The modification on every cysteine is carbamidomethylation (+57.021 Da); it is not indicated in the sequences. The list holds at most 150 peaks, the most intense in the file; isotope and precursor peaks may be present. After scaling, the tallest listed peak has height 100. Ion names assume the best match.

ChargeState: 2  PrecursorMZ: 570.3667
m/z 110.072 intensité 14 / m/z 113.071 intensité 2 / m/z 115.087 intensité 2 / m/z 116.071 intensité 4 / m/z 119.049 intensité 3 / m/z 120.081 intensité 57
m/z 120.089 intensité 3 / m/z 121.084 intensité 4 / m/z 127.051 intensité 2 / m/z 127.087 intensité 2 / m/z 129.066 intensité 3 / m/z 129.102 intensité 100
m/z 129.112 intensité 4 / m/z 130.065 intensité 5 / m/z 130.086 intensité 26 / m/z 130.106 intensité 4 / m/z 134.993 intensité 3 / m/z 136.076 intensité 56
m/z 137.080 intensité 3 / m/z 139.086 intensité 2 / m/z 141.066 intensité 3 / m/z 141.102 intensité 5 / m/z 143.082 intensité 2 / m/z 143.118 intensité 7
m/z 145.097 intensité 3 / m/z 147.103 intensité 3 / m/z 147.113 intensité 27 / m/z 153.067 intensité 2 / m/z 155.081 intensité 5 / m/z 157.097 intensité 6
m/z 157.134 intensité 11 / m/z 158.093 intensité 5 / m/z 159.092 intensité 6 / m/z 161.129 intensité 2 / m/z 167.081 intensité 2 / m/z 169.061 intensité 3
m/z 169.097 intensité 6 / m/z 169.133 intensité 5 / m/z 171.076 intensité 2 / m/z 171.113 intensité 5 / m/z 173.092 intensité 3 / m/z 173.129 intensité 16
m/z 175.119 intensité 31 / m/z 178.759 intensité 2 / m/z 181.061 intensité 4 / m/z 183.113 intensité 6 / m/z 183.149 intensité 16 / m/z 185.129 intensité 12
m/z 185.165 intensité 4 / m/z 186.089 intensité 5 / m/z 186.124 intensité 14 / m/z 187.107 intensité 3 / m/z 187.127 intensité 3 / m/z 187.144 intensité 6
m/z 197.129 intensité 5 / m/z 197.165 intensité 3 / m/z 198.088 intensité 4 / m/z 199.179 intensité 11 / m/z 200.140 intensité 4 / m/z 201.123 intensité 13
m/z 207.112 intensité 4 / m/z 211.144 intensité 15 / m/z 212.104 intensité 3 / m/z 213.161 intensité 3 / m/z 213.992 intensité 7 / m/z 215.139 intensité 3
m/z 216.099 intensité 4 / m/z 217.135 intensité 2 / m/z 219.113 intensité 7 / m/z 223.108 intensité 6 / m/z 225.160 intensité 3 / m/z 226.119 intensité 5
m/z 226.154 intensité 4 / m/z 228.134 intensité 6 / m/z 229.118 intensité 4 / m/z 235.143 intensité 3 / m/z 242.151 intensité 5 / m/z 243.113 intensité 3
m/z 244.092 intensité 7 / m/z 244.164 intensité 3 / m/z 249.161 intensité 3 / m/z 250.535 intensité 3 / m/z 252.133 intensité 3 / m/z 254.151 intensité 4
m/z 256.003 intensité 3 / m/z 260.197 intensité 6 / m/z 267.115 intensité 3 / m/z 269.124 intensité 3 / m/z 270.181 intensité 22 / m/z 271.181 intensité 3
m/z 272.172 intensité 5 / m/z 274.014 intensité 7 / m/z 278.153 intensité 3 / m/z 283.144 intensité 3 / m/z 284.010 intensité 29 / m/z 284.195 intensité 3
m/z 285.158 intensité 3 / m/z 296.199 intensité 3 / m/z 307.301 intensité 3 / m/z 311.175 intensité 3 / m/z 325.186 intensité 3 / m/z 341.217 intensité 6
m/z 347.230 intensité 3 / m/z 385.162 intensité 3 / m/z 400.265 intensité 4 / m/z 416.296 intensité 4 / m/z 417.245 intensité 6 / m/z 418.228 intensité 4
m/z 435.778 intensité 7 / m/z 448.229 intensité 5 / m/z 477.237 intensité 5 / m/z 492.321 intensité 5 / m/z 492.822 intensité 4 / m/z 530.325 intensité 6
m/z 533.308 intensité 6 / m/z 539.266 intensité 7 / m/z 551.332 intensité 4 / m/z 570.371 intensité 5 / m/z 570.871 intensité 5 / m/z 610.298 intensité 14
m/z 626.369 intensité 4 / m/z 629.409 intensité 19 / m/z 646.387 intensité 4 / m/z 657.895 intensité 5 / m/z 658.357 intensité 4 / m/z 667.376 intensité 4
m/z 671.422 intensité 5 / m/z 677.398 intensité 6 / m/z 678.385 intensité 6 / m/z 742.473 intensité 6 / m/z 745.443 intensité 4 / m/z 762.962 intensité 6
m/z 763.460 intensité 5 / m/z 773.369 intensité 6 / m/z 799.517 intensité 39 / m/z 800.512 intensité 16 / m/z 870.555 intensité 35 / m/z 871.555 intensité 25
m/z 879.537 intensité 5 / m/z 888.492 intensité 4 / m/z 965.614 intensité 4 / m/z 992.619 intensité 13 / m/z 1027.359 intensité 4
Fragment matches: 147.113 y1+ +K, 260.197 y2+ +L, 416.296 y3+ +R, 799.517 y6+ +LRN, 400.265 y6++, 870.555 y7+ +A, 435.778 y7++, 492.321 y8++ +L, 157.097 b1+ +(carb)-L, 270.181 b2+ +L, 341.217 b3+ +A, 130.086 y1-NH3+, 129.102 a1+, 570.371 precursor++, 129.112 R immonium, 492.822 y8++ isotope, 570.871 precursor++ isotope, 871.555 y7+ isotope
Call: (carb)-LLALRNRLK (fairly high, 90%)
PTMs: carbamylation on the N-terminus | Precursor mass error: -9.7 ppm | Bond coverage: 6 of 8 | From protein: Serum paraoxonase/arylesterase 2 (PON2, Q15165) | Residues: 21-29 | Protein's organism: Homo sapiens | Observed mass: 1138.719 Da | Order not shown by the fragments: L4-N6

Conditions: The biological material was derived from Homo sapiens. The proteins underwent trypsin digestion. Method used for fragmentation: HCD.